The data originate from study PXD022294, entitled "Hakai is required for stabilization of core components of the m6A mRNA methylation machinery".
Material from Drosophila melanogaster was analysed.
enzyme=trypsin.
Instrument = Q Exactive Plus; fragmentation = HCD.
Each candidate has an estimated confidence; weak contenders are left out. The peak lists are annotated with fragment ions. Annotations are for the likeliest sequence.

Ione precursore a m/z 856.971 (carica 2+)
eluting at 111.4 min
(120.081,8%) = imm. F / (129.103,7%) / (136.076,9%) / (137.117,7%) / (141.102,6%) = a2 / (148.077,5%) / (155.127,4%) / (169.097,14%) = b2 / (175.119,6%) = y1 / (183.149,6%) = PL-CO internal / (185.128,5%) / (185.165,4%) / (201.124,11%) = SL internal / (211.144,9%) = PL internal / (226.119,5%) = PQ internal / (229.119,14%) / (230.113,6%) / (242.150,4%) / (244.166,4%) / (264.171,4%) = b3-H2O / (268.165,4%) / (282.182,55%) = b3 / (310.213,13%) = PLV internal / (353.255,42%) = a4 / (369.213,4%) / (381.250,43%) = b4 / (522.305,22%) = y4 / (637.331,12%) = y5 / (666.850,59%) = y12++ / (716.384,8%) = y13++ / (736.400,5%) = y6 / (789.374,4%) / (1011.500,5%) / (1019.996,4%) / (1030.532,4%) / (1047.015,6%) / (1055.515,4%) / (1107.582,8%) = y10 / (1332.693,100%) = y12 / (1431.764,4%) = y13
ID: APLVPQGSQVVN(+0.98)SLFR
Chance of being right: 99%
Mods: deamidation on N12 | Elemental formula: C77H125N21O23 | Calculated monoisotopic mass: 1711.9257 Da | Backbone bonds with an ion: 8 of 15 | Source protein: Inositol-3-phosphate synthase (Inos, O97477) | Species: Drosophila melanogaster | Precursor neutral mass: 1711.927 Da